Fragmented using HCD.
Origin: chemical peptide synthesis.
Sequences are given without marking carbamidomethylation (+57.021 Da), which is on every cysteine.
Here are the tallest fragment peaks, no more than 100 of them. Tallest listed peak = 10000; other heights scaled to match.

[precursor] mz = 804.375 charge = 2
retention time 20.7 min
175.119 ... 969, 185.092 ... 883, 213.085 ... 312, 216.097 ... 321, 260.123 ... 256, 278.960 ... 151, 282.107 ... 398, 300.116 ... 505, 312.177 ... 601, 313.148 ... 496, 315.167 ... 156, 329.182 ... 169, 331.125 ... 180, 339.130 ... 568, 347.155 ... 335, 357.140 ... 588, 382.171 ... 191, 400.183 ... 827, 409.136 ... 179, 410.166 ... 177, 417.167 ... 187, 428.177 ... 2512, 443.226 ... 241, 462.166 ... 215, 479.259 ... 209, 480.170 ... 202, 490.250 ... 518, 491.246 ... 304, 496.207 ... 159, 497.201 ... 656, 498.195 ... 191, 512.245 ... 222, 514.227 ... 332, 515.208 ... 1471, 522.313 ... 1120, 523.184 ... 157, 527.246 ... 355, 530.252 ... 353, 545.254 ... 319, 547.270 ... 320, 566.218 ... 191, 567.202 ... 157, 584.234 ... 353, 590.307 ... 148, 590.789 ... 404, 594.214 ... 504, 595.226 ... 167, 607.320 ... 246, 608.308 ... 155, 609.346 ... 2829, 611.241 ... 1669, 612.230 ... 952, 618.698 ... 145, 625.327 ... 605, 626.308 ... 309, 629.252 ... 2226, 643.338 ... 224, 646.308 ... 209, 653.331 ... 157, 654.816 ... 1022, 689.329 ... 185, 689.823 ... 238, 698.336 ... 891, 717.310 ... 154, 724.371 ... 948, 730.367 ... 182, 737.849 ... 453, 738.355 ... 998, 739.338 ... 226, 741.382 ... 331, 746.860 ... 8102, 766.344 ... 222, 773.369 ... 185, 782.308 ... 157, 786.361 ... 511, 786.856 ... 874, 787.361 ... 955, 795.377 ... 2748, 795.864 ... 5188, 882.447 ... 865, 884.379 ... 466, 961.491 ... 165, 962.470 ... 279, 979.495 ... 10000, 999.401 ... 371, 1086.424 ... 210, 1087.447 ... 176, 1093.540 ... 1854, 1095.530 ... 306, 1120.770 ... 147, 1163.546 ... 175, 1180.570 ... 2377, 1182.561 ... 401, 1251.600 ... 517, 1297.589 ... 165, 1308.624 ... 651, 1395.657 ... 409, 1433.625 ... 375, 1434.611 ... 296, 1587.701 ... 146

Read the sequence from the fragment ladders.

Precursor: m/z 804.375; charge: 2+; neutral mass: 1606.735 Da.

We read the y series from the C-terminus, starting from water plus a proton (19.018):
y1 175.119: +156.101 = R
y2 312.177: +137.058 = H
y4 522.313: +210.136 = maybe L/I + P; order not shown
y5 609.346: +87.033 = S
y6 724.371: +115.025 = D
y8 882.447: +158.076 = maybe A + S, or G + T; order not shown
y9 979.495: +97.048 = P
y10 1093.540: +114.045 = N
y11 1180.570: +87.030 = S
y12 1251.600: +71.030 = A
y13 1308.624: +57.024 = G
y14 1395.657: +87.033 = S
Taking the last y ion from MH+ leaves 212.09 = maybe D + P; order not shown

b ions in order from the N-terminus, measured from a proton (1.007):
b2 213.085: +212.078 = maybe D + P; order not shown
b3 300.116: +87.031 = S
b4 357.140: +57.024 = G
b5 428.177: +71.037 = A
b6 515.208: +87.031 = S
b7 629.252: +114.044 = N
b(n) 884.379: +255.127 = residues left unassigned
b(n) 999.401: +115.022 = D
b(n) 1086.424: +87.023 = S
b(n) 1433.625: +347.201 = residues left unassigned
Mass difference, last b ion to MH+ minus H2O: 156.11 = R

Reading, N- to C-terminus: [212.078]SGASNP[158.076]DS[210.136]HR (unresolved stretches are given as masses).

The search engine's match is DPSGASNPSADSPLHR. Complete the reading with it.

DP weighs 212.080, for the gap of 212.078.
SA weighs 158.069, for the gap of 158.076.
PL weighs 210.137, for the gap of 210.136.
Total: 1606.734 Da calculated, 1606.735 Da from the precursor.

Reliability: secure, 99%
What each peak is:
y1 175.119
a2 185.092
b2 213.085
internal-SGA 216.097
b3-H2O 282.107
b3 300.116
y2 312.177
internal-PSGA 313.148
b4-H2O 339.130
b4 357.140
a5 400.183
b5-H2O 410.166
b5 428.177
y9^2 490.250
b6-H2O 497.201
internal-PSGASN 514.227
b6 515.208
y4 522.313
y10^2 547.270
y11^2 590.789
y5 609.346
b7-H2O 611.241
b7-NH3 612.230
y12^2 626.308
b7 629.252
y13-NH3^2 646.308
y13^2 654.816
y14-H2O^2 689.329
y14-NH3^2 689.823
y14^2 698.336
b15^2 717.310
y6 724.371
y15-H2O^2 737.849
y15-NH3^2 738.355
y15^2 746.860
p-H2O^2 795.377
p-NH3^2 795.864
y8 882.447
b10 884.379
y9-H2O 961.491
y9-NH3 962.470
y9 979.495
b11 999.401
b12 1086.424
y10 1093.540
y11-NH3 1163.546
y11 1180.570
y12 1251.600
y13 1308.624
y14 1395.657
b15 1433.625